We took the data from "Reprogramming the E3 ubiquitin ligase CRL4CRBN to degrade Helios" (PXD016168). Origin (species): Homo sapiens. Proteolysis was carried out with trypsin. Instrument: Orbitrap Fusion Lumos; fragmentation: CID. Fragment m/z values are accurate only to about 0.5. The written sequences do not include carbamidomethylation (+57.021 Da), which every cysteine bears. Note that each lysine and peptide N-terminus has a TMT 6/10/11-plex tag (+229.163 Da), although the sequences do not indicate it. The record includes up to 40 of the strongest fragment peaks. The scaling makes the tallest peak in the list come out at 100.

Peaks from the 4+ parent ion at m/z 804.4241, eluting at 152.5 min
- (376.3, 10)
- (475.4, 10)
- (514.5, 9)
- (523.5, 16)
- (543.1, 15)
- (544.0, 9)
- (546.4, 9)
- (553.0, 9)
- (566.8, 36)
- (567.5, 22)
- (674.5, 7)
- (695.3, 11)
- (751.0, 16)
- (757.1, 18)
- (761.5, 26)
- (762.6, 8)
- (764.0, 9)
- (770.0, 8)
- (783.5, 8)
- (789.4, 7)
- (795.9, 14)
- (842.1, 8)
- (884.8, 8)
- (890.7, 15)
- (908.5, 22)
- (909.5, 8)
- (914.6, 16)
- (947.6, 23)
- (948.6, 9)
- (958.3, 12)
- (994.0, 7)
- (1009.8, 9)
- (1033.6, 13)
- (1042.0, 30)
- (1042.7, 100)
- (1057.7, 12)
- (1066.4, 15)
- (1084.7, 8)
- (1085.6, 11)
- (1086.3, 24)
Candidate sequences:
1. VDVYTTHSPAGTSVQNMLHWSQAVK | 99%
PTMs: only the fixed ones; Chemical formula: C137[13C]8H226N36[15N]2O42S; Bond coverage: 13 of 24; Source protein: Lysosomal acid lipase/cholesteryl ester hydrolase (LIPA, P38571); Position in protein: 277-301; Species: Homo sapiens; Neutral mass: 3213.667 Da; Stretches of unproven order: V1-T6, G11-M17
Fragment ions:
566.8  b8^2+
1042.0  y17^2+
761.5  y5
947.6  y6
908.5  b6
523.5  b7^2+
1066.4  b18^2+
890.7  b22^3+ or b6-H2O
543.1  y7^2+
958.3  y15^2+
1085.6  y18^2+
695.3  y17^3+
376.3  y1
475.4  y2
1009.8  b17^2+
546.4  y3
948.6  y6 isotope
770.0  y19^3+
1084.7  y7
762.6  y5 isotope
909.5  b6 isotope
674.5  y4
994.0  y16^2+
789.4  b5-H2O